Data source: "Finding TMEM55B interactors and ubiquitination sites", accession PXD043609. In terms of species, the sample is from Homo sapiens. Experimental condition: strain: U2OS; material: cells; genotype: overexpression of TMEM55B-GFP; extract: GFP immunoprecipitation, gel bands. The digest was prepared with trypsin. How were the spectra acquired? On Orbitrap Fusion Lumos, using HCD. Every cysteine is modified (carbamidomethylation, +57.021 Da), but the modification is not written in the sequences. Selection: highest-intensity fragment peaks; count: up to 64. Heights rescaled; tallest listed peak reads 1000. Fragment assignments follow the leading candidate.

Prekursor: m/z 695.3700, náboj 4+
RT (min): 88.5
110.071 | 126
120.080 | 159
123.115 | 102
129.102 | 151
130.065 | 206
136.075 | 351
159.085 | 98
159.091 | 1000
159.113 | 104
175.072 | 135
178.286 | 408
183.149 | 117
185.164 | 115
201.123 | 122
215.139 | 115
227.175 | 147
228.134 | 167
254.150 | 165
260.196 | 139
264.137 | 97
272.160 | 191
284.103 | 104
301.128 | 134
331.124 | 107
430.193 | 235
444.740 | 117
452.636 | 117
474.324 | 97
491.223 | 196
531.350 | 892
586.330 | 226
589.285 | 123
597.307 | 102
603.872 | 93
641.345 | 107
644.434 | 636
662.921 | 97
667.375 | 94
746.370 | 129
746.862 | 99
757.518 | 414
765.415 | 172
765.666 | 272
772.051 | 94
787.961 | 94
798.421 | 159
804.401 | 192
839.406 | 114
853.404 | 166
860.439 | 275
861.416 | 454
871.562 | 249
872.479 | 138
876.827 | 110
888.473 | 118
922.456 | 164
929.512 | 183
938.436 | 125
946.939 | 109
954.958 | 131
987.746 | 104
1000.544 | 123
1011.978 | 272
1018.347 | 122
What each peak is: 260.196 = y2 | 474.324 = y4 | 531.350 = y5 | 644.434 = y6 | 757.518 = y7 | 871.562 = y8 | 888.473 = y22+++ | 331.124 = b3 | 430.193 = b4 | 804.401 = b13++ | 861.416 = b14++ | 129.102 = y1-H2O | 175.072 = a2 | 254.150 = internal-IGT-H2O | 272.160 = internal-IGT | 110.071 = imm(H) | 159.091 = imm(W)
Leading candidate: DSQVLQHKENLEWNWNLIGTILK (prob. 0.99)
Modifications: none | Formula: C126H196N34O37 | Mass error: +0.3 ppm | Explained intensity: 43% | Bonds covered: 11 of 22 | Taxon: Homo sapiens | Observed mass: 2777.451 Da